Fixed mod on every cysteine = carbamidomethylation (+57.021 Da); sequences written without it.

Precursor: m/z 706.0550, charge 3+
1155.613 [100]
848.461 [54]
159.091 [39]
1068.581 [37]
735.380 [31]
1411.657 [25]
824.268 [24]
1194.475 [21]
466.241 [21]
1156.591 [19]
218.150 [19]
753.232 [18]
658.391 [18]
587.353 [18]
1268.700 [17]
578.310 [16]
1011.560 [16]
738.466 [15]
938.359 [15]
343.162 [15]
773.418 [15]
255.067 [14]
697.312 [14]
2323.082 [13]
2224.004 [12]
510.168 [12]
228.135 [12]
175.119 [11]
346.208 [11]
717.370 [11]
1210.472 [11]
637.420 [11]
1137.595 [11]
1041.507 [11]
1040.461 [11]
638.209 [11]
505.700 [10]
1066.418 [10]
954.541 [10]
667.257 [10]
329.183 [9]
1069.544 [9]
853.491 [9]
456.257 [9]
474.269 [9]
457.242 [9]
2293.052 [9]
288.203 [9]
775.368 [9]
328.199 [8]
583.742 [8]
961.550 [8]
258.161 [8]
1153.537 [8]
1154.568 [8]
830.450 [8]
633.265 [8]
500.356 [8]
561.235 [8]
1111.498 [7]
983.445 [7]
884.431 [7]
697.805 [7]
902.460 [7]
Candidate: AVAHSPTALISGGTDTHLVIR, firm
PTMs: none; Chemical formula: C92H154N28O29; Error: -0.2 ppm; Backbone bonds with an ion: 13 of 20; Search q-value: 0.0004; Species: Mus musculus; Residues whose order the peaks leave open: A1-S5, P6-A8, L18-V19
Explained peaks:
  175.119 y1
  288.203 y2
  500.356 y4
  637.420 y5
  738.466 y6
  853.491 y7
  954.541 y8
  1011.560 y9
  1068.581 y10
  1155.613 y11
  578.310 y11^2
  1268.700 y12
  466.241 b5
  735.380 b8
  848.461 b9
  961.550 b10
  1137.595 y11-H2O
  717.370 b8-H2O
  830.450 b9-H2O

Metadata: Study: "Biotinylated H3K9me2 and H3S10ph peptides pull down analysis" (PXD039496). The sample derives from Mus musculus. Recorded for this sample: strain: EGFP-SSC cell line; material: spermatogonial stem cell lysate; time: 48 h differentiation co-culture; extract: biotin-streptavidin peptide pull-down, on-bead digest. Digestion enzyme: trypsin. Instrument: Orbitrap Fusion Lumos. Where isotope peaks gave a fragment's charge, it was converted to its singly charged m/z.